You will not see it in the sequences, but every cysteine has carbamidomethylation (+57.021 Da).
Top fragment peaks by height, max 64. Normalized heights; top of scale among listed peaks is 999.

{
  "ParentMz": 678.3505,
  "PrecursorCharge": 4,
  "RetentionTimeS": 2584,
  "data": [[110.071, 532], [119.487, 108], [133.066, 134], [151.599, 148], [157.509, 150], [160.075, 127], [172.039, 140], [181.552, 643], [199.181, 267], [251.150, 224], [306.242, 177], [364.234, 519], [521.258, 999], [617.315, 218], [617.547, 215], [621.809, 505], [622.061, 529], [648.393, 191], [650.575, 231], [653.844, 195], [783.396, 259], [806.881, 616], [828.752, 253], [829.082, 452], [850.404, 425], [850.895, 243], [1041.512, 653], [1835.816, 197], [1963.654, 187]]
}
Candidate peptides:
* LLHINLGIHSPSSYHPGDGAQLNGGR (confidence 0.60)
* anything else (confidence 0.40)
Observed mass: 2709.373 Da
Ion assignments: [(1041.512, "y11+"), (521.258, "y11++"), (806.881, "y16++"), (850.404, "y17++"), (828.752, "y24+++"), (621.809, "y24++++"), (364.234, "b3+"), (199.181, "a2+"), (251.150, "int(LH)"), (110.071, "Imm-H"), (622.061, "y24++++ 13C"), (829.082, "y24+++ 13C")]

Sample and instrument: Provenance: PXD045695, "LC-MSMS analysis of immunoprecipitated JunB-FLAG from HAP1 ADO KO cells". Derived from Homo sapiens. Experimental condition: strain: HAP1; material: cells; genotype: ADO knockout, transfected with JUNB-FLAG plasmid; health: chronic myelogenous leukemia derived cell line; treatment: non-targeting control siRNA; dose: 25 nM siRNA; medium: IMDM; extract: JUNB-FLAG immunoprecipitation (Flag-Trap), Arg-C digest. Fragmentation by HCD; spectra measured on Orbitrap Eclipse.